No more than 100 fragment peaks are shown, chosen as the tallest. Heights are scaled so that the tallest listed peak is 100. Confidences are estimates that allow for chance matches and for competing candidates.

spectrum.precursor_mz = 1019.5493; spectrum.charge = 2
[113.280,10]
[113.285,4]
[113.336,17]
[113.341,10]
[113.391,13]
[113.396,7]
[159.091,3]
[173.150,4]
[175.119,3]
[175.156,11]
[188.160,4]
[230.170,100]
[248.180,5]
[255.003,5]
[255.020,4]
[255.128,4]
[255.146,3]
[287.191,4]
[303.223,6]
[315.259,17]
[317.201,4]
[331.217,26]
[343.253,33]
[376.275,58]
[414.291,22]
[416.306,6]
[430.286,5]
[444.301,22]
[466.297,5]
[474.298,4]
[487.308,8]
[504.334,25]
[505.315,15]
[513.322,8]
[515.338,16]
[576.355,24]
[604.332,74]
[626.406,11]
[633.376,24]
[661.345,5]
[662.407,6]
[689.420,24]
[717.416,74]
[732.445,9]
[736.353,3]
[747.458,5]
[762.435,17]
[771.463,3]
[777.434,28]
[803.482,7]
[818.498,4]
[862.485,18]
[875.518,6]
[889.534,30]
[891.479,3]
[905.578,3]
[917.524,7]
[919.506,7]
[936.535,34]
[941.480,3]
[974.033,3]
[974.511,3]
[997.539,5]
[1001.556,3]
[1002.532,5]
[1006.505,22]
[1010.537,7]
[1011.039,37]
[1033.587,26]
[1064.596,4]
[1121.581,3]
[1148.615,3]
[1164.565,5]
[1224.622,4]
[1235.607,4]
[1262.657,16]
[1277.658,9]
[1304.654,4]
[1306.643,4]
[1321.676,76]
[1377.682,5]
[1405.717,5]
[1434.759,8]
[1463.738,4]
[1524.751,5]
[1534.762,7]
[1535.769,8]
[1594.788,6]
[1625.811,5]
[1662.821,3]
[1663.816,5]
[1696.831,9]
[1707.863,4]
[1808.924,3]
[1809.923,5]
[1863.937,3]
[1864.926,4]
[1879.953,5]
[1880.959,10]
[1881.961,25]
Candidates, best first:
1. [+229.1629]-TLC[+57.0215]IPC[+57.0215]FNAVEQK[+229.1629] (0.99)
Modified residues: a TMT 6/10/11-plex tag on the N-terminus, carbamidomethylation on C3, carbamidomethylation on C6 and a TMT 6/10/11-plex tag on K13; Monoisotopic mass: 2037.0793 Da; Mass error: +2.3 ppm; Cleavages seen: 12 of 12; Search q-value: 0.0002; Protein: Formylmethanofuran dehydrogenase (DQK91_11175, A0A6P1ZH80); Neutral mass: 2037.084 Da; Residues whose order the peaks leave open: none
Ions assigned: 376.28 y1 | 504.33 y2 | 633.38 y3 | 732.45 y4 | 803.48 y5 | 917.52 y6 | 1064.60 y7 | 1224.62 y8 | 1321.68 y9 | 661.35 y9^2 | 1434.76 y10 | 1594.79 y11 | 1707.86 y12 | 331.22 b1 | 444.30 b2 | 604.33 b3 | 717.42 b4 | 1235.61 b8 | 1306.64 b9 | 1405.72 b10 | 1534.76 b11 | 1662.82 b12 | 487.31 y2-NH3 | 1304.65 y9-NH3 | 303.22 a1 | 416.31 a2 | 689.42 a4 | 1010.54 precursor-H2O^2 | 1011.04 precursor-NH3^2 | 230.17 whole tag | 1535.77 b11 iso1 | 1663.82 b12 iso1

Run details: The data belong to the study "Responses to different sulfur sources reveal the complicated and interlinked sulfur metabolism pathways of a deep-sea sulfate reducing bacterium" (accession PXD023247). Organism(s): Oceanidesulfovibrio marinus. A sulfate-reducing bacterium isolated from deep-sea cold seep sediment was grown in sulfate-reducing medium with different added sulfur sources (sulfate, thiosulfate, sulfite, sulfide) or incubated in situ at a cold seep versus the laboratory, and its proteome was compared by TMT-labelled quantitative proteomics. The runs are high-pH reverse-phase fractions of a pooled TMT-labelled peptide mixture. The sample: run type: fraction series; strain: CS1; material: cells. Cleavage enzyme: trypsin. How were the spectra acquired? On Q Exactive Plus, using HCD.